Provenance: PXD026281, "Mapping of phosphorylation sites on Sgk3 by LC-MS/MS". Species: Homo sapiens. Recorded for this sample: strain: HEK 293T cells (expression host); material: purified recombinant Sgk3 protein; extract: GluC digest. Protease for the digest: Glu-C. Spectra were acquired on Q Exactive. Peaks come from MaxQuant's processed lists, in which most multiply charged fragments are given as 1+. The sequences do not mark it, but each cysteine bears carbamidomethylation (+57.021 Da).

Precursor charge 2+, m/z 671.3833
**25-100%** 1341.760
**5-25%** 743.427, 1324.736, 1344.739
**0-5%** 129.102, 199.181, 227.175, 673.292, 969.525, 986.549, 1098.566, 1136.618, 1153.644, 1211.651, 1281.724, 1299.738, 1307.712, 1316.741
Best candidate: LLEKDRQNRLG
Confidence: 90%
PTMs: none | Calculated monoisotopic mass: 1340.7524 Da | Error: -0.3 ppm | Explained intensity: 82% | From protein: Serine/threonine-protein kinase Sgk3 (SGK3, Q96BR1) | Protein positions: 395-405 | Peptide ends: one end was not made by the enzyme
Assignments:
- y6, 743.427
- y8, 986.549
- b2, 227.175
- b9, 1153.644
- y8-17, 969.525
- y9-17, 1098.566
- y10-17, 1211.651
- b9-17, 1136.618
- a2, 199.181
- p, 1341.760